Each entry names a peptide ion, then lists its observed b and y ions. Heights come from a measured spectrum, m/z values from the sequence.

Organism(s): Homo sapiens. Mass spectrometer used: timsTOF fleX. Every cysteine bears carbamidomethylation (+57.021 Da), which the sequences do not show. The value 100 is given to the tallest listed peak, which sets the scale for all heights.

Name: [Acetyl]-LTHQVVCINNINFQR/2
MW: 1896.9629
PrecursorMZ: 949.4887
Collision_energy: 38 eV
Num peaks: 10
677.373 25 y5
791.416 11 y6
880.435 100 b7
905.459 63 y7
993.519 37 b8
1018.543 26 y8
1107.562 25 b9
1178.573 10 y9
1221.604 43 b10
1334.688 14 b11

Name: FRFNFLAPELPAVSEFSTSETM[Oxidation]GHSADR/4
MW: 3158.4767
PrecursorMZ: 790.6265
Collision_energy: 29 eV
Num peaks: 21
561.790 96 b9++
585.274 12 y5
604.254 97 y11++
618.332 65 b10++
642.295 57 y6
647.770 73 y12++
666.859 9 b11++
751.911 46 b13++
785.826 52 y14++
825.441 41 b6
829.342 28 y15++
878.876 49 y16++
890.378 44 y8
896.478 62 b7
962.921 69 y18++
1019.463 100 y19++
1122.573 19 b9
1132.510 11 y21++
1168.029 42 y22++
1207.501 40 y11
1235.657 28 b10

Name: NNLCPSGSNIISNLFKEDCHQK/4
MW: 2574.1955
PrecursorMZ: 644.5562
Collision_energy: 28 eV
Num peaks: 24
342.177 20 b3
412.230 23 y3
502.208 29 b4
546.251 33 y8++
572.261 24 y4
599.261 16 b5
659.814 26 y10++
686.293 19 b6
687.288 14 y5
703.330 100 y11++
743.314 34 b7
759.872 55 y12++
816.331 8 y6
816.414 42 y13++
830.346 21 b8
873.436 29 y14++
916.952 24 y15++
944.389 39 b9
944.425 4 y7
945.462 29 y16++
1037.505 11 y18++
1057.473 11 b10
1091.494 21 y8
1170.557 31 b11

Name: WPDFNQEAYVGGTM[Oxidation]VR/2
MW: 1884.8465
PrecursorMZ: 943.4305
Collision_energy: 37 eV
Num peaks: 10
546.235 100 b4
579.292 72 y5
636.313 53 y6
735.382 14 y7
898.445 14 y8
917.379 69 b7
969.482 51 y9
988.416 28 b8
1226.583 68 y11
1250.548 89 b10

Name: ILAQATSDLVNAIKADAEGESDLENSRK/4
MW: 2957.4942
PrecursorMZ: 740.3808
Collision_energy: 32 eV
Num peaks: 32
227.175 39 b2
298.213 41 b3
426.271 7 b4
431.225 38 y7++
474.741 43 y8++
504.289 9 y4
539.262 39 y9++
567.773 56 y10++
598.356 50 b6
633.331 68 y5
667.813 73 y12++
685.388 34 b7
719.917 15 b14++
725.326 39 y13++
746.416 34 y6
760.845 100 y14++
800.415 10 b8
824.892 43 y15++
861.442 24 y7
881.434 52 y16++
912.989 66 b18++
913.499 22 b9
948.474 34 y8
973.974 48 y18++
1012.567 33 b10
1023.509 49 y19++
1134.539 28 y10
1137.564 20 y21++
1181.080 39 y22++
1231.604 48 y23++
1267.122 33 y24++
1310.731 30 b13

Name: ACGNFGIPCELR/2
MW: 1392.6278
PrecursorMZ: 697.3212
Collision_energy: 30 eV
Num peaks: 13
232.075 23 b2
403.139 8 b4
550.208 16 b5
577.276 23 y4
607.229 15 b6
674.329 100 y5
720.313 31 b7
787.413 18 y6
844.435 32 y7
991.503 35 y8
1105.546 16 y9
1162.567 10 y10
1219.523 14 b11

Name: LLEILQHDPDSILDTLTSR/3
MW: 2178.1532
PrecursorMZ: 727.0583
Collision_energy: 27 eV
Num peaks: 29
363.199 49 y3
403.224 22 y7++
459.766 53 y8++
469.302 52 b4
476.283 46 y4
481.769 98 b8++
577.330 41 y5
609.322 54 y11++
631.325 49 b11++
687.867 63 b12++
692.357 56 y6
710.445 40 b6
735.365 68 y13++
744.409 100 b13++
799.394 62 y14++
801.922 68 b14++
805.441 54 y7
847.504 11 b7
852.446 40 b15++
855.936 7 y15++
908.988 19 b16++
912.479 54 y16++
918.525 27 y8
962.531 37 b8
977.000 66 y17++
1005.557 27 y9
1120.584 7 y10
1261.642 45 b11
1374.726 31 b12